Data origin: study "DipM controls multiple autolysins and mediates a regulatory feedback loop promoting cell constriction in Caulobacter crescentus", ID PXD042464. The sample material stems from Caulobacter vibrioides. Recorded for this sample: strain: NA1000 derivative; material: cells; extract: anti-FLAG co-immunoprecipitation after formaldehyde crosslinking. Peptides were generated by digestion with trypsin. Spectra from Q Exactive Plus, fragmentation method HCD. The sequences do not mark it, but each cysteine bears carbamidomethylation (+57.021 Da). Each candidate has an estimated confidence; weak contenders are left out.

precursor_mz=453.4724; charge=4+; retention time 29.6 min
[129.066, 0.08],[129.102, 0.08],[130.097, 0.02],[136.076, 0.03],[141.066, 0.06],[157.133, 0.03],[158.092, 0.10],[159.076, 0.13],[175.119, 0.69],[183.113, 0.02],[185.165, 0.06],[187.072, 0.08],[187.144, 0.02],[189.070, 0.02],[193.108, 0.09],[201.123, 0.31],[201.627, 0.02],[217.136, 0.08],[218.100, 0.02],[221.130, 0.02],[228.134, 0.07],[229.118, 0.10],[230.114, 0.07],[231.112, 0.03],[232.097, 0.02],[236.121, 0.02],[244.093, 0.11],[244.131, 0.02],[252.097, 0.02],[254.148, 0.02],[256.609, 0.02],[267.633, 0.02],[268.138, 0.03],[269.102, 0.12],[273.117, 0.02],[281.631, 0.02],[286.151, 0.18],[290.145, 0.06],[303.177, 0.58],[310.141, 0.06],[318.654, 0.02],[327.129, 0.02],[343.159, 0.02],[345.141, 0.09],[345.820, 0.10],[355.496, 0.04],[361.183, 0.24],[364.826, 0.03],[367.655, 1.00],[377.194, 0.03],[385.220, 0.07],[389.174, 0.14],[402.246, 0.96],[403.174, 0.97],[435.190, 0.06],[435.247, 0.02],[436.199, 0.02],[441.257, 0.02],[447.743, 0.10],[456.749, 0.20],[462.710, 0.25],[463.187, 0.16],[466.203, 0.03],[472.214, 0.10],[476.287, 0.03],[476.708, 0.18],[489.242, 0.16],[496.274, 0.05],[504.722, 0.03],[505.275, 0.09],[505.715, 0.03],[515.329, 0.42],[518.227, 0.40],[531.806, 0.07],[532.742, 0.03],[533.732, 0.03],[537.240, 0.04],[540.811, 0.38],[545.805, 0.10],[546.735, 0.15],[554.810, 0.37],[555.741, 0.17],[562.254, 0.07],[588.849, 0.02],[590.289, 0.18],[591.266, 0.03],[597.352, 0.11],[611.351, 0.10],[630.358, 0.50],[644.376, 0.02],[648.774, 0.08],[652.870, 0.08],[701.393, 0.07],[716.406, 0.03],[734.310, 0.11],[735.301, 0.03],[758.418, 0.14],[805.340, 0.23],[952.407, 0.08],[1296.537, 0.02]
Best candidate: HMGHVGDAFTGADLVQR (prob. 99%)
Mods: none
Chemical formula: C77H119N25O24S
Monoisotopic mass: 1809.8581 Da
Mass error: +1.3 ppm
Share of listed intensity explained: 67%
Backbone bonds with an ion: 13 of 16
Observed mass: 1809.860 Da
Residues the ladder does not order: H1-H4
Fragment ions: y1 +R 175.119, y2 +Q 303.177, y3 +V 402.246, y3 2+ 201.627, y4 +L 515.329, y5 +D 630.358, y6 +A 701.393, y7 +G 758.418, b4 463.187, b4 2+ 232.097, b5 +V 562.254, b5 2+ 281.631, b6 2+ +G 310.141, b7 +D 734.310, b7 2+ 367.655, b8 +A 805.340, b8 2+ 403.174, b9 +F 952.407, b9 2+ 476.708, b11 2+ +TG 555.741, b12 2+ +A 591.266, b13 +D 1296.537, b13 2+ 648.774, y1-NH3 158.092, y2-NH3 286.151, y3-NH3 385.220, b10-H2O 2+ 518.227, b11-H2O 2+ 546.735, a4 435.190, int. GA 129.066, int. TG-H2O 141.066, int. TG 159.076, int. DA 187.072, int. MG 189.070, int. DL-CO 201.123, int. VQ 228.134, int. DL 229.118, int. TGA 230.114, int. GDA 244.093, int. VGDA 343.159, int. TGAD 345.141